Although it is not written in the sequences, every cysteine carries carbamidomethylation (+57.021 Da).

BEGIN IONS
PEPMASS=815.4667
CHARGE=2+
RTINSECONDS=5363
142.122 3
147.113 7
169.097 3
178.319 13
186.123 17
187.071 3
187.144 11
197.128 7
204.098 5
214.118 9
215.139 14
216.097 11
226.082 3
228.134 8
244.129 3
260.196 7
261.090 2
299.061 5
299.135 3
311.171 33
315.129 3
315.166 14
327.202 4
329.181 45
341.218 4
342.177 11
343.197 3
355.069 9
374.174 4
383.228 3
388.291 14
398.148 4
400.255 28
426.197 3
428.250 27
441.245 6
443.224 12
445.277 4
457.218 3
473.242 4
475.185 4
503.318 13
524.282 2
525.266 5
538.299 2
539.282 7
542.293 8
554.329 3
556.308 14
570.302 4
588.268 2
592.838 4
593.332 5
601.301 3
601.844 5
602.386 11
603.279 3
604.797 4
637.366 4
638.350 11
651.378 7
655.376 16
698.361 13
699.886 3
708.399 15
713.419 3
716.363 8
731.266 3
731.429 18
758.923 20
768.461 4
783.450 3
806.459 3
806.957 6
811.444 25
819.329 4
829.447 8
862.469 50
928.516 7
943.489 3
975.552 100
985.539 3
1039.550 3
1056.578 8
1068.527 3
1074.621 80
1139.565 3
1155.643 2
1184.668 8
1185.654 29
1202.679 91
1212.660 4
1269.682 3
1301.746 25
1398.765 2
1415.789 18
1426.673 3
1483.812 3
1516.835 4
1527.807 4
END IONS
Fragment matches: 147.113 is y1; 260.196 is y2; 388.291 is y3; 503.318 is y4; 602.386 is y5; 731.429 is y6; 862.469 is y7; 975.552 is y8; 1074.621 is y9; 1202.679 is y10; 601.844 is y10 2+; 1301.746 is y11; 651.378 is y11 2+; 1415.789 is y12; 708.399 is y12 2+; 1516.835 is y13; 758.923 is y13 2+; 215.139 is b2; 329.181 is b3; 428.250 is b4; 556.308 is b5; 655.376 is b6; 768.461 is b7; 1483.812 is b13; 713.419 is y6-H2O; 1184.668 is y10-H2O; 1185.654 is y10-NH3; 592.838 is y10-H2O 2+; 593.332 is y10-NH3 2+; 1398.765 is y12-NH3; 699.886 is y12-NH3 2+; 197.128 is b2-H2O; 311.171 is b3-H2O; 538.299 is b5-H2O; 539.282 is b5-NH3; 637.366 is b6-H2O; 638.350 is b6-NH3; 187.144 is a2; 400.255 is a4; 806.459 is precursor-H2O 2+; 806.957 is precursor-NH3 2+; 186.123 is int NV-CO; 214.118 is int NV; 216.097 is int TN; 228.134 is int VQ; 244.129 is int DK; 261.090 is int ME; 315.166 is int TNV; 327.202 is int VQV; 341.218 is int QVI; 342.177 is int NVQ; 343.197 is int VDK; 374.174 is int IME; 441.245 is int NVQV; 443.224 is int TNVQ; 473.242 is int VIME; 475.185 is int MEVD
Plausible peptides:
- ITNVQVIMEVDKLK | 99%
Modified residues: none | Calculated mass: 1628.9171 Da | Precursor error: +1.1 ppm | Matched intensity: 81% | Backbone bonds with an ion: 13 of 13

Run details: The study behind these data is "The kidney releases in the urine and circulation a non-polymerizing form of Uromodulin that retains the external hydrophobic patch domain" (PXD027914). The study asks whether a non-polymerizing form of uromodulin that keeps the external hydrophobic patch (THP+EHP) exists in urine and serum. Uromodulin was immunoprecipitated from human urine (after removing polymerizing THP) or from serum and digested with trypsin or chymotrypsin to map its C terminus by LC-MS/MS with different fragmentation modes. The protease used was trypsin. Fragmentation type: HCD.